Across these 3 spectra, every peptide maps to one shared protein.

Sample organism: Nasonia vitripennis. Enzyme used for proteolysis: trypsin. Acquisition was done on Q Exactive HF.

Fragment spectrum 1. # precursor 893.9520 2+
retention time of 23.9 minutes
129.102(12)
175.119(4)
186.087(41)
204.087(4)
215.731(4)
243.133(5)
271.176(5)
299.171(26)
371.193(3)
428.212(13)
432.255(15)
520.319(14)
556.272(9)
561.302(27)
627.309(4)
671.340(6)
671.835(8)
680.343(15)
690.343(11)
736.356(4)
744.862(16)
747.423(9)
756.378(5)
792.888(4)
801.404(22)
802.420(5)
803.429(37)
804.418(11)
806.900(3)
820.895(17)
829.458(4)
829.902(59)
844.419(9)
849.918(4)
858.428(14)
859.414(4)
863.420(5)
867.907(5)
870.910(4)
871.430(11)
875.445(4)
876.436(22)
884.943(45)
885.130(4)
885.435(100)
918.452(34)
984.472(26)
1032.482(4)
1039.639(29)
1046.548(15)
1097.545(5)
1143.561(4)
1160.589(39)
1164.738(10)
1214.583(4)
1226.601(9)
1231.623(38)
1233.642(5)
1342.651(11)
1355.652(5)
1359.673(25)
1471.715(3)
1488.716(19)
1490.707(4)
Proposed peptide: ANLEQANKDLEEREK, 0.99
Matched peaks:
mz,ion
129.10,y1-18
186.09,b2
243.13,internal LE
271.18,a3
299.17,b3
371.19,internal LEQ
428.21,b4
432.26,y3
556.27,b5
561.30,y4
627.31,b6
671.34,y11-18^2
671.84,y11-17^2
680.34,y11^2
690.34,y5
736.36,y12-17^2
744.86,y12^2
756.38,b13^2
792.89,y13-17^2
801.40,y13^2
803.43,y6
820.90,b14^2
849.92,y14-17^2
858.43,y14^2
884.94,parent-18^2
885.44,parent-17^2
918.45,y7
984.47,b9
1046.55,y8
1097.55,b10
1143.56,y9-17
1160.59,y9
1214.58,y10-17
1226.60,b11
1231.62,y10
1342.65,y11-17
1355.65,b12
1359.67,y11
1471.72,y12-17
1488.72,y12

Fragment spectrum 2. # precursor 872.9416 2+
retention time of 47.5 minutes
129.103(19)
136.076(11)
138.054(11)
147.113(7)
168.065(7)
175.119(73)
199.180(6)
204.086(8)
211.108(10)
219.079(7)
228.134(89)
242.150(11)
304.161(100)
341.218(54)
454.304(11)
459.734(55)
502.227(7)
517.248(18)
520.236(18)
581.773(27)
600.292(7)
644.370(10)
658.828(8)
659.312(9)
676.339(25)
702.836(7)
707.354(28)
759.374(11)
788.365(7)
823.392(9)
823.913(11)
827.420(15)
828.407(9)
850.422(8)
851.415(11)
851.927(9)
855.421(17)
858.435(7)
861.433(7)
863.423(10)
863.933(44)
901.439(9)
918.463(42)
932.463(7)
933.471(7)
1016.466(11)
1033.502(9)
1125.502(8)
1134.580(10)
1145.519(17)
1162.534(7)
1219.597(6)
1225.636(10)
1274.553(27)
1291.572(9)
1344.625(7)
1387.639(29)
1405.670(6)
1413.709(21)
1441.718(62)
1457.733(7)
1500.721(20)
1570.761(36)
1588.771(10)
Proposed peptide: VQIIEEDLERSEER, 0.99
Matched peaks:
mz,ion
175.12,y1
211.11,b2-17
228.13,b2
242.15,internal QI
304.16,y2
341.22,b3
454.30,b4
459.73,y7^2
502.23,y4-18
517.25,y8^2
520.24,y4
581.77,y9^2
659.31,y5-17
676.34,y5
702.84,y11^2
759.37,y12^2
827.42,b7
863.93,parent-18^2
901.44,y7-17
918.46,y7
1016.47,y8-17
1033.50,y8
1145.52,y9-17
1162.53,y9
1225.64,b10
1274.55,y10-17
1291.57,y10
1387.64,y11-17
1441.72,b12
1500.72,y12-17
1570.76,b13

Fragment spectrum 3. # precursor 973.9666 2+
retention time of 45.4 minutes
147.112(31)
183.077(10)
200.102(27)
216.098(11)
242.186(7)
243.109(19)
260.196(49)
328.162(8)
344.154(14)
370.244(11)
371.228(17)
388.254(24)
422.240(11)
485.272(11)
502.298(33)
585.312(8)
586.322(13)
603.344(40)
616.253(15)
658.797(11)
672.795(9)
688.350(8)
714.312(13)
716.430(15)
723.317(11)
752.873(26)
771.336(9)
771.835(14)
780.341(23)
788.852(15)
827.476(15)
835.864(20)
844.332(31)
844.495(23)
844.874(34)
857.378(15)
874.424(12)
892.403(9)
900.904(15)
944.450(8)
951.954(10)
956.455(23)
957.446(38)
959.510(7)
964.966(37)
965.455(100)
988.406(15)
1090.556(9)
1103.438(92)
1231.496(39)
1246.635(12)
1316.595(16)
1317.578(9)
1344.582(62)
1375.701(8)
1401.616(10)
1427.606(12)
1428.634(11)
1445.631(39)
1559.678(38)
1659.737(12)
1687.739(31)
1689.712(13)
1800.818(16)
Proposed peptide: AQQDEERMDQLTNQLK, 0.99
Matched peaks:
mz,ion
147.11,y1
183.08,b2-17
200.10,b2
216.10,internal TN
242.19,y2-18
243.11,internal NQ
260.20,y2
328.16,b3
344.15,internal TNQ
370.24,y3-18
371.23,y3-17
388.25,y3
485.27,y4-17
502.30,y4
586.32,y5-17
603.34,y5
616.25,b10^2
672.80,b11^2
688.35,y11^2
714.31,b12-18^2
716.43,y6
723.32,b12^2
752.87,y12^2
771.34,b13-18^2
771.84,b13-17^2
780.34,b13^2
835.86,b14-17^2
844.50,y7
857.38,b7
874.42,y14^2
892.40,b15-17^2
900.90,b15^2
959.51,y8
964.97,parent-18^2
965.46,parent-17^2
988.41,b8
1090.56,y9
1103.44,b9
1231.50,b10
1316.60,a11
1344.58,b11
1375.70,y11
1427.61,b12-18
1445.63,b12
1559.68,b13
1659.74,a14
1687.74,b14
1800.82,b15

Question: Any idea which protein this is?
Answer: Tropomyosin-1 (100113505, A0A7M7TD49).

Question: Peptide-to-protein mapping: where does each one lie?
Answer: ANLEQANKDLEEREK (62-76), VQIIEEDLERSEER (92-105), AQQDEERMDQLTNQLK (134-149).

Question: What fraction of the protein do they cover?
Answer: Of 284 residues, they cover 45 (16%).